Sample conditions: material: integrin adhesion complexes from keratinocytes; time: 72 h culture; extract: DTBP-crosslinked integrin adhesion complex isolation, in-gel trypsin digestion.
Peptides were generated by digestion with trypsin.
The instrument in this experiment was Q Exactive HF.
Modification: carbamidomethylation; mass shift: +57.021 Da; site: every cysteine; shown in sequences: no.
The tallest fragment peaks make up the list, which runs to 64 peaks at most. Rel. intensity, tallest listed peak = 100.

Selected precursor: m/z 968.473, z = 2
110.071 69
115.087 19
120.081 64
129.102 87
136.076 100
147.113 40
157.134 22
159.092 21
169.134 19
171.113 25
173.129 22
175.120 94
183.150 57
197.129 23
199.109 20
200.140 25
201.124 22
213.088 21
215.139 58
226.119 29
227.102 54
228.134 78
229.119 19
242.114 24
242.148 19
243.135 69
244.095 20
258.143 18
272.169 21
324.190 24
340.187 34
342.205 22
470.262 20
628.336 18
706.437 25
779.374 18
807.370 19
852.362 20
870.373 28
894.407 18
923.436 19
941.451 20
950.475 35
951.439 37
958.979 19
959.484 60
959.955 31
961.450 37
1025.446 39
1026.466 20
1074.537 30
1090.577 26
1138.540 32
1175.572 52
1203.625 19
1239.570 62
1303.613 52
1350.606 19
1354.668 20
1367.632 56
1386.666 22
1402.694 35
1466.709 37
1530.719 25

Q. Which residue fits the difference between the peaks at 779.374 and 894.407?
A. Difference 115.033, in line with aspartate (D) (residue mass 115.027).

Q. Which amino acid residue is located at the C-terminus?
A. That is arginine (R).

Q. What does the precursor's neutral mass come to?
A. 1934.931 Da, found by subtracting 1.00728 from the m/z and multiplying the difference by 2.

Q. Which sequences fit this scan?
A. ELVQVQTLMDNM(ox)TLER [90%]

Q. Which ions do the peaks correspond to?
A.
175.120: y1
215.139: a2
243.135: b2
324.190: b3-18
342.205: b3
470.262: b4
779.374: y6
894.407: y7
959.484: p-18^2+
959.955: p-17^2+
961.450: y8-64
1025.446: y8
1074.537: y9-64
1138.540: y9
1175.572: y10-64
1239.570: y10
1350.606: y11-17
1354.668: b12-64
1367.632: y11
1466.709: y12

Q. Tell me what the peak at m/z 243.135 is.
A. m/z 243.135 corresponds to b2, i.e. the first 2 residues (EL), charge 1+.

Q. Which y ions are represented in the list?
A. y1, y6, y7, y8, y9, y10, y11 and y12.

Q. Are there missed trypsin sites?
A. Missed sites: 0.

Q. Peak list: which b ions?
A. b2, b3 and b4.